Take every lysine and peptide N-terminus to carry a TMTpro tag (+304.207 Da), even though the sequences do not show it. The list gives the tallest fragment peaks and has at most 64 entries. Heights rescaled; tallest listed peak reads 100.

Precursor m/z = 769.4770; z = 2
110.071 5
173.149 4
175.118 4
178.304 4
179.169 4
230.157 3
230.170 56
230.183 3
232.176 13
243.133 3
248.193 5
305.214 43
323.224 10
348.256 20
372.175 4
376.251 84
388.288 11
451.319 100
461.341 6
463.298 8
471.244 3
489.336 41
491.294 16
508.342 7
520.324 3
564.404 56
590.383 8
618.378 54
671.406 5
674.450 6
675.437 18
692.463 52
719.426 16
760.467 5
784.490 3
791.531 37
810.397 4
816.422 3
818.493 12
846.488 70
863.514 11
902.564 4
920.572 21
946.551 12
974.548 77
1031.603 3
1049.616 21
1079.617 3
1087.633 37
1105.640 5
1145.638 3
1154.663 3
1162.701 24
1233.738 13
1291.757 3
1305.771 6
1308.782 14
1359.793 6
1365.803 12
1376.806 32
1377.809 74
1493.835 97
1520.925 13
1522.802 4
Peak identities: 451.32 [y1], 564.40 [y2], 692.46 [y3], 791.53 [y4], 920.57 [y5], 1049.62 [y6], 1162.70 [y7], 376.25 [b1], 489.34 [b2], 618.38 [b3], 846.49 [b5], 974.55 [b6], 1087.63 [b7], 674.45 [y3-H2O], 675.44 [y3-NH3], 902.56 [y5-H2O], 1031.60 [y6-H2O], 348.26 [a1], 461.34 [a2], 590.38 [a3], 818.49 [a5], 946.55 [a6], 760.47 [precursor-H2O^2], 243.13 [internal LE], 372.18 [internal LEE], 471.24 [internal LEEV], 305.21 [intact tag]
Putative peptide: ALEEVQLK
Match confidence: high
Error: +1.4 ppm; Share of listed intensity explained: 63%; Bonds covered: 7 of 7; Residues whose order the peaks leave open: none

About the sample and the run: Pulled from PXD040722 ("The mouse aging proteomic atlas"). The sample derives from Mus musculus. Conditions of this sample: strain: C57BL/6J; genotype: wild type; mixed in run: ages 6, 15, 24 and 30 months. The enzyme used for digestion was trypsin. The mass spectrometer was Orbitrap Fusion Lumos.